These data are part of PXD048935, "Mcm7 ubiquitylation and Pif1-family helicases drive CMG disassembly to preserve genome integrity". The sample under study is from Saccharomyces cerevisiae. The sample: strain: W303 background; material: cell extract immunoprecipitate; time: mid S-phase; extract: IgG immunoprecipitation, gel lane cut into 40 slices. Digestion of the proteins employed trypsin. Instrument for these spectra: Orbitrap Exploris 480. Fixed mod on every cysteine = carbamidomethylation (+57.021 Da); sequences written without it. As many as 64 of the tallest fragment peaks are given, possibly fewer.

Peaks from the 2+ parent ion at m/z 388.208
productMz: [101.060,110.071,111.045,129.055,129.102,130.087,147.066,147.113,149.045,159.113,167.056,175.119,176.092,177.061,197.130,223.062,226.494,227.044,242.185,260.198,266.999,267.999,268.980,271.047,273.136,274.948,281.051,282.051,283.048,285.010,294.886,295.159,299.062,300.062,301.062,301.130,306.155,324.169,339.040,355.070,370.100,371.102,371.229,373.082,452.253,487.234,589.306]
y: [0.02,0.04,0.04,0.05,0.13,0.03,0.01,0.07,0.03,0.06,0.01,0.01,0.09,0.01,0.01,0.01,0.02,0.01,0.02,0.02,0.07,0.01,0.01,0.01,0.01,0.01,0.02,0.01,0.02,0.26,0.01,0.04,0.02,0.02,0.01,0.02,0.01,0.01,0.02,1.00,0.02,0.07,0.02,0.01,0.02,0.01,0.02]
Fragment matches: y1-H2O = 129.102, y1 = 147.113, a2 = 159.113, imm(H) = 110.071, y5(2+) = 295.159, y1-NH3 = 130.087, y5 = 589.306, y4 = 452.253, b3-H2O = 306.155, b4 = 487.234, b3 = 324.169
ID: SVHYAAK, probability 0.90
Formula: C35H54N10O10; Monoisotopic mass: 774.4024 Da; Intensity explained: 18%; Backbone bonds with an ion: 4 of 6; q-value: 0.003; Source protein: DNA replication licensing factor MCM3 (MCM3, P24279); Protein positions: 199-205; Organism: Saccharomyces cerevisiae